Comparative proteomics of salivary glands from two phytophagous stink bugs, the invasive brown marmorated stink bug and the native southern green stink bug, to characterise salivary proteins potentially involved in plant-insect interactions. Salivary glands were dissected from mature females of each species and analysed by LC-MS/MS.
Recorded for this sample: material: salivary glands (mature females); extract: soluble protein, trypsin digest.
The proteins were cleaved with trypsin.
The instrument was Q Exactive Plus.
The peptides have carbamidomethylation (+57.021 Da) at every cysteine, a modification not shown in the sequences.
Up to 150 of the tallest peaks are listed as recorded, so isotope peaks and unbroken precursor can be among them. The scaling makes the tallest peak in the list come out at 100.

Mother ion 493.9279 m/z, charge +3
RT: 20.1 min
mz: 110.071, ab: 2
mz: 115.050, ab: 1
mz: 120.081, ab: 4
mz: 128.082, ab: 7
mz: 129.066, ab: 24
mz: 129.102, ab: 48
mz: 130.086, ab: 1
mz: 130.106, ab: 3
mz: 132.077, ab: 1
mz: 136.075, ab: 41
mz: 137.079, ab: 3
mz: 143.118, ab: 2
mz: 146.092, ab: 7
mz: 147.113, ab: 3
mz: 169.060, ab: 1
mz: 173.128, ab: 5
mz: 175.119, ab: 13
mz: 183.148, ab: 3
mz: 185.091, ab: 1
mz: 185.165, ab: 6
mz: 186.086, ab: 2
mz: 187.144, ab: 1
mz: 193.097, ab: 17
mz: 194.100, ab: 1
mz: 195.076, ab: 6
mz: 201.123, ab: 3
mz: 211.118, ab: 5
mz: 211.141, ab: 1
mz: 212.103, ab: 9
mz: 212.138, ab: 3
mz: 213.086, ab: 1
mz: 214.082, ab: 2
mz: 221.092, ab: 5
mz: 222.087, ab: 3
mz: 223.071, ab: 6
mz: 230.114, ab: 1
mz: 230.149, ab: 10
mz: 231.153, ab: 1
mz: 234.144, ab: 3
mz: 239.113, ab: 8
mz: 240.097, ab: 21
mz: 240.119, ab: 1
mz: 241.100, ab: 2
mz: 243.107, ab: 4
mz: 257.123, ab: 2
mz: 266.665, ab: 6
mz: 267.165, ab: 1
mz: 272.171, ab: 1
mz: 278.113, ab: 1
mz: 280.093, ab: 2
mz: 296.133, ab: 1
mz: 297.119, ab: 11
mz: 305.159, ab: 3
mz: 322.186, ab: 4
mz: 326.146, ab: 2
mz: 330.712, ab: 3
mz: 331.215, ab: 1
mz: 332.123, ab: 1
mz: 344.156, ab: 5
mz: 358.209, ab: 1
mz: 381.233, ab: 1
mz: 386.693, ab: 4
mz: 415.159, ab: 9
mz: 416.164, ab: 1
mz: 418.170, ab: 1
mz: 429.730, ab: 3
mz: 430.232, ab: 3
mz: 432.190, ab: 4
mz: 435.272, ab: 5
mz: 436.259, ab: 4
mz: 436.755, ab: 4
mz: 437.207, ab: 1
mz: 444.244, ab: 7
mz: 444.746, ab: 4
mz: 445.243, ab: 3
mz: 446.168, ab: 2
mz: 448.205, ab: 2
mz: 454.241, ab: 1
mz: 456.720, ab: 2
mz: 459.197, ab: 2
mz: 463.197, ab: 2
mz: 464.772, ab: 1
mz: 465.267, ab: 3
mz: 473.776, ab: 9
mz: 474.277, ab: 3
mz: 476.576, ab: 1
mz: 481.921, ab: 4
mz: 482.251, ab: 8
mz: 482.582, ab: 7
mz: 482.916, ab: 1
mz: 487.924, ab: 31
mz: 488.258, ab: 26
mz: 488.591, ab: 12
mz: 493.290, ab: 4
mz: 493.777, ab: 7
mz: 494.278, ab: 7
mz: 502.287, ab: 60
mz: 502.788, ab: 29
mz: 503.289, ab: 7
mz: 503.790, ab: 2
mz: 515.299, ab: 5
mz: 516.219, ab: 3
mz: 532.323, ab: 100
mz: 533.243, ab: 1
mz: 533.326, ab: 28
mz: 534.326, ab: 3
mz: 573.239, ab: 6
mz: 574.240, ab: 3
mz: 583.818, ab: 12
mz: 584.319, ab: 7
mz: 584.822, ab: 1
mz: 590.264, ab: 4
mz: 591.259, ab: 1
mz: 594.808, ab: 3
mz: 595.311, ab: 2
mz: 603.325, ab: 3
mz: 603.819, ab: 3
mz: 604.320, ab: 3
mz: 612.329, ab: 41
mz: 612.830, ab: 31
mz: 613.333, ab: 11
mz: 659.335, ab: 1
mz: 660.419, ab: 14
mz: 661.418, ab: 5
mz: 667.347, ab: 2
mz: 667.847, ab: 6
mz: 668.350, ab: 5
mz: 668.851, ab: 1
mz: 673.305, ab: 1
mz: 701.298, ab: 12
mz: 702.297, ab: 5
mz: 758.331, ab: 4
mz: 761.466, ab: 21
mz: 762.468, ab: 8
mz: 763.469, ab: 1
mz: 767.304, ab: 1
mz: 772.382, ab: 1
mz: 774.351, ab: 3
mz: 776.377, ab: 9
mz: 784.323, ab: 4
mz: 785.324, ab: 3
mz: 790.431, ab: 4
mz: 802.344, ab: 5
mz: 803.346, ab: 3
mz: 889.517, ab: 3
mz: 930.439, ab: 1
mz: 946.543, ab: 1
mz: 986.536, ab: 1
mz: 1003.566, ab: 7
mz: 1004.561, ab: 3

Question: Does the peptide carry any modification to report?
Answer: No, there is none to report.

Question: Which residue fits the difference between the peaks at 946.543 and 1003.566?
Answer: That is a gap of 57.023, so it matches glycine (G) (residue mass 57.021).

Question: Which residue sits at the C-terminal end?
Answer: The residue is arginine (R).

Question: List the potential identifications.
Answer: {"QQGYGGQTKPIFR": 0.99}

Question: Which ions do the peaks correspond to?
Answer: internal-GG 115.050, immonium F 120.081, immonium Y 136.075, immonium Y iso1 137.079, y1 175.119, internal-QG 186.086, internal-GY-CO 193.097, internal-GY-CO iso1 194.100, internal-QT-H2O 212.103, internal-TK-H2O 212.138, internal-GY 221.092, internal-QT 230.114, internal-TK 230.149, internal-TK iso1 231.153, b2-H2O 239.113, b2-NH3 240.097, b2-H2O iso1 240.119, b2-NH3 iso1 241.100, internal-GGQ 243.107, b2 257.123, y4^2 266.665, y4^2 iso1 267.165, internal-GYG 278.113, b3-H2O 296.133, b3-NH3 297.119, y2-NH3 305.159, y2 322.186, y5^2 330.712, y5^2 iso1 331.215, internal-GGQT 344.156, internal-QTK 358.209, y6^2 381.233, y3 435.272, y7-H2O^2 436.259, y7-NH3^2 436.755, b4-H2O 459.197, y8-H2O^2 464.772, y8-NH3^2 465.267, y8^2 473.776, y8^2 iso1 474.277, parent-H2O^3 487.924, parent-H2O^3 iso1 488.258, parent-H2O^3 iso2 488.591, y9^2 502.287, y9^2 iso1 502.788, y9^2 iso2 503.289, y9^2 iso3 503.790, y4-NH3 515.299, b5-H2O 516.219, y4 532.323, y4 iso1 533.326, y4 iso2 534.326, b6-H2O 573.239, b6-H2O iso1 574.240, y10^2 583.818, y10^2 iso1 584.319, y10^2 iso2 584.822, y11-H2O^2 603.325, y11-NH3^2 603.819, y11-NH3^2 iso1 604.320, y11^2 612.329, y11^2 iso1 612.830, y11^2 iso2 613.333, y5 660.419, y5 iso1 661.418, y12-H2O^2 667.347, y12-NH3^2 667.847, y12-NH3^2 iso1 668.350, y12-NH3^2 iso2 668.851, b7-H2O 701.298, b7-H2O iso1 702.297, y6 761.466, y6 iso1 762.468, y6 iso2 763.469, b8-H2O 802.344, b8-H2O iso1 803.346, y7 889.517, b9-H2O 930.439, y8 946.543, y9-NH3 986.536, y9 1003.566, y9 iso1 1004.561

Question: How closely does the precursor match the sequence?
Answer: Theoretical m/z = 493.9283, thus error = -0.8 ppm.

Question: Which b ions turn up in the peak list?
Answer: b2.